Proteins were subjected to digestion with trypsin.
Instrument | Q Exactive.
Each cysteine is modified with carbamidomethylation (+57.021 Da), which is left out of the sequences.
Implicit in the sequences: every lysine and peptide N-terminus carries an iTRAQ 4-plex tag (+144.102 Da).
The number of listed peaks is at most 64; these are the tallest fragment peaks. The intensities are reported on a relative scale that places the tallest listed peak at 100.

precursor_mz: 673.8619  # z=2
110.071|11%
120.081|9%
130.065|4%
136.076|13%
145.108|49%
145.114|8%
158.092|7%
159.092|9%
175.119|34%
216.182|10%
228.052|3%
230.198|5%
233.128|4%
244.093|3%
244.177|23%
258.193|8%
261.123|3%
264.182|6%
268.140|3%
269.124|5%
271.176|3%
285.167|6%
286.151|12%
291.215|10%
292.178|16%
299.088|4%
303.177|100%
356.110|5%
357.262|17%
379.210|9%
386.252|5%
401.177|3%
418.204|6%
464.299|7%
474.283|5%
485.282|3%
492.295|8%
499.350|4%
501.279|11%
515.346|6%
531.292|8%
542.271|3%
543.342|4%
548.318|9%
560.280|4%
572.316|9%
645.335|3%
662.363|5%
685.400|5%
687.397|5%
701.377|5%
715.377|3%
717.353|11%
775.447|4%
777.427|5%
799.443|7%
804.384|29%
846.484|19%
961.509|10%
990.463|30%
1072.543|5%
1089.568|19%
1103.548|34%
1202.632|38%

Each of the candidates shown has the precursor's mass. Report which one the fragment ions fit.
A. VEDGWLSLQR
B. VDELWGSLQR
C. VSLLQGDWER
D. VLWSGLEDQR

D fits best.

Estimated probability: 99%
Matched peaks: y1+ 175.119 | y2+ 303.177 | y3+ 418.204 | y6+ 717.353 | y7+ 804.384 | y8+ 990.463 | y9+ 1103.548 | b1+ 244.177 | b2+ 357.262 | b3+ 543.342 | b5+ 687.397 | y1-NH3+ 158.092 | y2-H2O+ 285.167 | y2-NH3+ 286.151 | y3-NH3+ 401.177 | a1+ 216.182 | a3+ 515.346 | int DQ 244.093 | Imm-W 159.092 | tag ion 145.108